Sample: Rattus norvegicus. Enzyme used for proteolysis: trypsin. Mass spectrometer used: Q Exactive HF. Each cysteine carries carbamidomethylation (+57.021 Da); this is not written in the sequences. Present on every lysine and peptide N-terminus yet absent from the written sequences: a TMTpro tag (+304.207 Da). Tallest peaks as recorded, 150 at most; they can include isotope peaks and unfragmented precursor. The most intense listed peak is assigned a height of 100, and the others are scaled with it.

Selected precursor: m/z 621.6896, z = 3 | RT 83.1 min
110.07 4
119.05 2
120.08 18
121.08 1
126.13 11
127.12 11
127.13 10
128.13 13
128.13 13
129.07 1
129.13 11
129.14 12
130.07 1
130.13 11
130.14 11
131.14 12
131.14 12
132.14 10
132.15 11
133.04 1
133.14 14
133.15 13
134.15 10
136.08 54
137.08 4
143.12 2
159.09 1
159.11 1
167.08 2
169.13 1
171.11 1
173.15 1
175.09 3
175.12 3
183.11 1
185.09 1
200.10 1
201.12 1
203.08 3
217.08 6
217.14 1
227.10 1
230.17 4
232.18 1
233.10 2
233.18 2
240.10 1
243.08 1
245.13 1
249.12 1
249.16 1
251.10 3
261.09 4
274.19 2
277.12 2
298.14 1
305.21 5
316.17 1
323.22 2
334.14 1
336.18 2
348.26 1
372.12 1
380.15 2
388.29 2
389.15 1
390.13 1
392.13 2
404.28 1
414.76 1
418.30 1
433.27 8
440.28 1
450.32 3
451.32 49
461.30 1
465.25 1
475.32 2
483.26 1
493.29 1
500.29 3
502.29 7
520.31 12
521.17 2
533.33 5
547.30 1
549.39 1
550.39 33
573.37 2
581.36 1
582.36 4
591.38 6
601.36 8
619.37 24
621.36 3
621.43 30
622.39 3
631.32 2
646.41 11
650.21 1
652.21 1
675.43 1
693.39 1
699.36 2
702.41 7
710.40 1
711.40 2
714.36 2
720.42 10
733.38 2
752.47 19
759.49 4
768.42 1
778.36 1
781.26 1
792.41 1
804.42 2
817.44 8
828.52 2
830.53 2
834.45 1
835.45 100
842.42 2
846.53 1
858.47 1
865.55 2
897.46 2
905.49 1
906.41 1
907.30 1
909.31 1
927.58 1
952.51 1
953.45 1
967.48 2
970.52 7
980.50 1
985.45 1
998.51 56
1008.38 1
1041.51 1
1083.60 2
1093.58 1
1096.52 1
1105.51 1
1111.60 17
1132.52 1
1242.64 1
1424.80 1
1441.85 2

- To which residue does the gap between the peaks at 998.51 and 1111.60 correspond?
  Taking the difference yields 113.09, in agreement with leucine or isoleucine (L/I), residue mass 113.08.

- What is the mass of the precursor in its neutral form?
  Take the m/z, subtract 1.00728, multiply what remains by 3, and you get 1862.047 Da.

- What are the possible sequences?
  1. QSVTDYLMAVK, 99%

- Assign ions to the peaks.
  835.45 -> b5; 998.51 -> b6; 136.08 -> imm. Y; 451.32 -> y1; 550.39 -> y2; 619.37 -> b3; 752.47 -> y4; 1111.60 -> b7; 133.14 -> tag reporter; 128.13 -> tag reporter; 128.13 -> tag reporter; 133.15 -> tag reporter; 131.14 -> tag reporter; 520.31 -> b2; 129.14 -> tag reporter; 131.14 -> tag reporter; 130.14 -> tag reporter; 130.13 -> tag reporter; 132.15 -> tag reporter; 126.13 -> tag reporter; 129.13 -> tag reporter; 127.12 -> tag reporter; 132.14 -> tag reporter; 127.13 -> tag reporter; 720.42 -> b4; 134.15 -> tag reporter; 601.36 -> b3-H2O; 433.27 -> b1; 817.44 -> b5-H2O; 970.52 -> a6; 702.41 -> b4-H2O; 502.29 -> b2-H2O; 591.38 -> a3; 217.08 -> internal TD; 305.21 -> whole tag; 137.08 -> imm. Y iso1; 175.09 -> internal MA-CO; 203.08 -> internal MA; 865.55 -> y5; 1083.60 -> a7; 380.15 -> internal TDY; 143.12 -> internal AV-CO; 245.13 -> internal LM; 217.14 -> internal LM-CO; 980.50 -> b6-H2O; 201.12 -> internal VT; 183.11 -> internal VT-H2O; 316.17 -> internal LMA; 171.11 -> internal AV; 1242.64 -> b8; 1093.58 -> b7-H2O
Further peaks fit a co-eluting peptide: LDLIAQQMM[Oxidation]PEVR (3+, m/z 622.00): 175.12 -> y1; 274.19 -> y2; 500.29 -> y4; 533.33 -> b2; 646.41 -> b3; 759.49 -> b4; 778.36 -> y6; 830.53 -> b5; 906.41 -> y7; 1105.51 -> y9